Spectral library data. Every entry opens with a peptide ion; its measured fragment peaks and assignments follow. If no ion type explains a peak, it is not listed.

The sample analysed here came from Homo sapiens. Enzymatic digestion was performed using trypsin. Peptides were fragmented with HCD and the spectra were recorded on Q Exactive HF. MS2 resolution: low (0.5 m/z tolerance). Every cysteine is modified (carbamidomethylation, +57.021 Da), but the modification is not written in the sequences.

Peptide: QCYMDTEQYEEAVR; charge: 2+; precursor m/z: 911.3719
• 136.0 ... 92 <immonium Y>
• 175.2 ... 61 <y1>
• 271.1 ... 25 <b2-H2O>
• 272.1 ... 64 <b2-NH3>
• 274.2 ... 24 <y2>
• 289.0 ... 26 <b2>
• 345.2 ... 32 <y3>
• 434.2 ... 20 <b3-H2O>
• 435.1 ... 54 <b3-NH3>
• 452.2 ... 16 <b3>
• 474.2 ... 33 <y4>
• 565.2 ... 14 <b4-H2O>
• 603.3 ... 27 <y5>
• 680.2 ... 16 <b5-H2O>
• 766.4 ... 33 <y6>
• 847.5 ... 17 <y13++>
• 876.4 ... 14 <y7-H2O>
• 877.4 ... 19 <y7-NH3>
• 894.4 ... 58 <y7>
• 902.3 ... 21 <parent-H2O++>
• 1005.4 ... 16 <y8-H2O>
• 1023.5 ... 47 <y8>
• 1124.5 ... 100 <y9>
• 1239.5 ... 100 <y10>
• 1370.7 ... 57 <y11>
• 1533.6 ... 14 <y12>
Reliability: 0.99

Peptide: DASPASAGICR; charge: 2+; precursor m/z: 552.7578
• 157.1 ... 47 <y1-H2O>
• 159.1 ... 44 <a2>
• 169.1 ... 26 <b2-H2O>
• 175.2 ... 58 <y1>
• 187.1 ... 50 <b2>
• 256.1 ... 21 <b3-H2O>
• 416.2 ... 47 <y8++>
• 505.3 ... 34 <y4>
• 576.2 ... 33 <y5>
• 663.3 ... 100 <y6>
• 734.4 ... 67 <y7>
• 831.4 ... 91 <y8>
Reliability: 0.99